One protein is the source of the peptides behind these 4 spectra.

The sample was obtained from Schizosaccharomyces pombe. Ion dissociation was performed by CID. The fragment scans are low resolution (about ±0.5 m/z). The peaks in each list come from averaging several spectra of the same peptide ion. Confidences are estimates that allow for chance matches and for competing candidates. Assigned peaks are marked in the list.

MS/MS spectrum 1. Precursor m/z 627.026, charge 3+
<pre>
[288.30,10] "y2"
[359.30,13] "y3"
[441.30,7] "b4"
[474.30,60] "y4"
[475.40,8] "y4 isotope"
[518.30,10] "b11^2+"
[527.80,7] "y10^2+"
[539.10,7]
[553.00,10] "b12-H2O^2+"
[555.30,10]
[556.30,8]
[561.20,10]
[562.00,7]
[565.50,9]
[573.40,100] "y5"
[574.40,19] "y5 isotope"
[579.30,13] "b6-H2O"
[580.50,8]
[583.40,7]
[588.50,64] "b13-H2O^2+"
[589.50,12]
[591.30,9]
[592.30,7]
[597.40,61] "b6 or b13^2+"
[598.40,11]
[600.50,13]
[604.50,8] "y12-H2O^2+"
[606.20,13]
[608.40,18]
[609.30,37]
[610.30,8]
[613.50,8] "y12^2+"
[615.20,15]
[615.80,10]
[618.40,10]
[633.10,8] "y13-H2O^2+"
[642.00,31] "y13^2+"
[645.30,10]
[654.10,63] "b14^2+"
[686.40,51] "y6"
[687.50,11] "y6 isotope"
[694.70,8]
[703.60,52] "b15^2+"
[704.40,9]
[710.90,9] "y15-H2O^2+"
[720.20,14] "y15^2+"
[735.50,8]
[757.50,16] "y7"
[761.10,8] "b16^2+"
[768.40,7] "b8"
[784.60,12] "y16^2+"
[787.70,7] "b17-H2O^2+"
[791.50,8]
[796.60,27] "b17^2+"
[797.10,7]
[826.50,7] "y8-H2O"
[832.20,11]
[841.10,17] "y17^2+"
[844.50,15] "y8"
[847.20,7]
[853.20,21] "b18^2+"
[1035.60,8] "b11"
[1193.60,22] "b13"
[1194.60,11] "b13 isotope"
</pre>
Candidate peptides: {"VVIEGVGNGPLSALVDALR": "high"}

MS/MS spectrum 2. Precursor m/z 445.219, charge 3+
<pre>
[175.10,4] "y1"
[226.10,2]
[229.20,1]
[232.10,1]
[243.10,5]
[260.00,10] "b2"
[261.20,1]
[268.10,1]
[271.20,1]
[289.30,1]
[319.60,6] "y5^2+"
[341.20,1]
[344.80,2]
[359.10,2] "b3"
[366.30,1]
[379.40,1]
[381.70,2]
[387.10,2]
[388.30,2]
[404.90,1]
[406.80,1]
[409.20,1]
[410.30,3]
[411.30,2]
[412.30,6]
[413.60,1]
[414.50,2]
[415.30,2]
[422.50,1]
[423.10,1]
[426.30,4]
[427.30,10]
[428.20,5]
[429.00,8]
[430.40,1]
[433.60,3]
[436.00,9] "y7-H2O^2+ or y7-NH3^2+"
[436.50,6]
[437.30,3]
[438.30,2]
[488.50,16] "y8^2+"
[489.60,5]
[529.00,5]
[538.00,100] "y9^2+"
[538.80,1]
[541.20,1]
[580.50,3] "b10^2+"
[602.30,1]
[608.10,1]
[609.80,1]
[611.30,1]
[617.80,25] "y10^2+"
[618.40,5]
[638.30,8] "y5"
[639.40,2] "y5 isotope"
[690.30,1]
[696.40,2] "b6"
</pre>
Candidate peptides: {"VC[Carbamidomethyl]VSLHPHNDR": "high"}

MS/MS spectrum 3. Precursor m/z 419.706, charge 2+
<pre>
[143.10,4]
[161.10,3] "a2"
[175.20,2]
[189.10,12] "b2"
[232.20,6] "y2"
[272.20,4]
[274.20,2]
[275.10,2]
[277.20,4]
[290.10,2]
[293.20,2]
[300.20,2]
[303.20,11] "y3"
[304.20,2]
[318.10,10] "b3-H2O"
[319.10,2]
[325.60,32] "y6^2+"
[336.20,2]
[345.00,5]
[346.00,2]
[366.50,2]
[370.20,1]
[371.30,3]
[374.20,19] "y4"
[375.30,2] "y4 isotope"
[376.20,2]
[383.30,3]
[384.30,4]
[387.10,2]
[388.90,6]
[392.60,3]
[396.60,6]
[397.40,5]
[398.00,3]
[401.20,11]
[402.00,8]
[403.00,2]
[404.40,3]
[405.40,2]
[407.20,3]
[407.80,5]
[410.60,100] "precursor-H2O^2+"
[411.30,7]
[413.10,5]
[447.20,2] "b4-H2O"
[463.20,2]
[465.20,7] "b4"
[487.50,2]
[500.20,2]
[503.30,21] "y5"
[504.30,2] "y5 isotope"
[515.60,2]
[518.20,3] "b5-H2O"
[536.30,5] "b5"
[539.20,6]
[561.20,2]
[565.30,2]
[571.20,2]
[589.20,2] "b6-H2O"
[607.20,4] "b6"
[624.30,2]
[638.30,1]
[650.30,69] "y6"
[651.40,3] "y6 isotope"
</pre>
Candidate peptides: {"STFEAAGR": "high"}

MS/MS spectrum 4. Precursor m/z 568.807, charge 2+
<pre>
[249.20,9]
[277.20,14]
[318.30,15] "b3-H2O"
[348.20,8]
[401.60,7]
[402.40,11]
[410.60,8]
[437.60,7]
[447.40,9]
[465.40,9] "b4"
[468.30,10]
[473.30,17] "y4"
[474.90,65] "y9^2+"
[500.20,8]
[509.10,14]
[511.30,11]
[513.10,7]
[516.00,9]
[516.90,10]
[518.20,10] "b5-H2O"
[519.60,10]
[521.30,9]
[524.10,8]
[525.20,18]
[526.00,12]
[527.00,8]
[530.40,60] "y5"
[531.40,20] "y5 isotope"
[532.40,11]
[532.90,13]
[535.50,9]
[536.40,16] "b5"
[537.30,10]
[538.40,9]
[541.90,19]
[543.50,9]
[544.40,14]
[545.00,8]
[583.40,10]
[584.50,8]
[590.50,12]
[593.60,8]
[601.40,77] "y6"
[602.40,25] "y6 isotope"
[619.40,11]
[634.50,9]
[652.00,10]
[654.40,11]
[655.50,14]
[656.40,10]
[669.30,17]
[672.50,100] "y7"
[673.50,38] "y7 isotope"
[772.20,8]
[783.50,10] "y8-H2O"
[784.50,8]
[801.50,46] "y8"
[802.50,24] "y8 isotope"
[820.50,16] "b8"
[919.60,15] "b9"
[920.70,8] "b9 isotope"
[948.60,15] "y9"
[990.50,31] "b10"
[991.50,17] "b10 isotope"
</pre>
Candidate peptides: {"STFEAAGRVAK": "high"}

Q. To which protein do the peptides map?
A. 2-isopropylmalate synthase (leu3, O59736).

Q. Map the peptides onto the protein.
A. STFEAAGR (3-10), STFEAAGRVAK (3-13), VCVSLHPHNDR (257-267), VVIEGVGNGPLSALVDALR (498-516).

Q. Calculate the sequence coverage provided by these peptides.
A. Residue count: 41 covered of 584 total (7%).